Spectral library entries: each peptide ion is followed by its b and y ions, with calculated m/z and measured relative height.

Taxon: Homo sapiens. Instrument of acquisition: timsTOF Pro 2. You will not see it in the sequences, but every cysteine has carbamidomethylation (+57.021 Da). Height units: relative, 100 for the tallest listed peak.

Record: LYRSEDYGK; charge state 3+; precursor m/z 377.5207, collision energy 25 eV
367.198	49	y3
427.704	24	y7++
482.225	17	y4
509.235	100	y8++
520.288	10	b4
611.267	33	y5
698.299	30	y6
764.357	13	b6

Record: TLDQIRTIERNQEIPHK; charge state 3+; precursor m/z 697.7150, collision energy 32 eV
215.139	63	b2
381.224	100	y3
632.344	77	y10++
751.410	41	y6
817.460	67	y13++
855.960	99	b14++
904.487	61	b15++
973.016	84	b16++
1070.584	51	b9

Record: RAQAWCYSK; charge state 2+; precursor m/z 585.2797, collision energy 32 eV
234.145	26	y2
356.204	31	b3
397.208	60	y3
427.241	44	b4
557.239	33	y4
613.320	87	b5
743.318	12	y5
773.351	100	b6
814.355	14	y6
936.414	73	b7
942.414	14	y7
1013.451	24	y8
1023.447	76	b8

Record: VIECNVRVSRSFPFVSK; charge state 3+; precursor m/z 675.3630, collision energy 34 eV
234.145	80	y2
333.213	50	y3
577.334	47	y5
607.327	55	b10++
650.843	64	b11++
655.372	84	y11++
715.344	29	b6
724.377	100	b12++
772.904	60	b13++
811.435	70	y7
841.943	80	y14++
895.972	66	b15++
906.465	76	y15++
939.488	45	b16++
963.007	84	y16++